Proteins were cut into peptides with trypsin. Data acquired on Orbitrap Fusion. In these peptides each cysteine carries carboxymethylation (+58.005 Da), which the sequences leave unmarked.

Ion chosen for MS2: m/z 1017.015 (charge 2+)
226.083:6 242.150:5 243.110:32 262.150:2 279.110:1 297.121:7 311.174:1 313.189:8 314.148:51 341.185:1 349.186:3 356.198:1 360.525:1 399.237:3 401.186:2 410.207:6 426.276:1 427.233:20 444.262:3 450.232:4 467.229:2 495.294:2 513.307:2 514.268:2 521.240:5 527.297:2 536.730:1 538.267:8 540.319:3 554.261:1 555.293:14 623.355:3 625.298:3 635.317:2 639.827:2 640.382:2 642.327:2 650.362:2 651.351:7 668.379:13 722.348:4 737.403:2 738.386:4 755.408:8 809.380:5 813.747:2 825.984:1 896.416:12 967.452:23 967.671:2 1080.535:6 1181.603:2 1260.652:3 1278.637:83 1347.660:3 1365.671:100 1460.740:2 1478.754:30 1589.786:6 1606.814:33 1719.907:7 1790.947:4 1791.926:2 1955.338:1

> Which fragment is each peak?
262.150 [y2]; 349.186 [y3]; 450.232 [y4]; 635.317 [y6]; 722.348 [y7]; 809.380 [y8]; 896.416 [y9]; 967.452 [y10]; 1080.535 [y11]; 1278.637 [y13]; 639.827 [y13++]; 1365.671 [y14]; 1478.754 [y15]; 1606.814 [y16]; 1719.907 [y17]; 1790.947 [y18]; 243.110 [b2]; 314.148 [b3]; 427.233 [b4]; 555.293 [b5]; 668.379 [b6]; 755.408 [b7]; 1347.660 [y14-H2O]; 1460.740 [y15-H2O]; 1589.786 [y16-NH3]; 226.083 [b2-NH3]; 297.121 [b3-NH3]; 410.207 [b4-NH3]; 538.267 [b5-NH3]; 650.362 [b6-H2O]; 651.351 [b6-NH3]; 737.403 [b7-H2O]; 738.386 [b7-NH3]; 399.237 [a4]; 527.297 [a5]; 640.382 [a6]; 242.150 [internal IQ]; 313.189 [internal QAI]; 426.276 [internal AIQI]

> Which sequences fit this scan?
NQAIQISPTIASSSGQTSSR
Chance of being right: 99%
Alternatives: n/a

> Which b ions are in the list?
b2, b3, b4, b5, b6 and b7.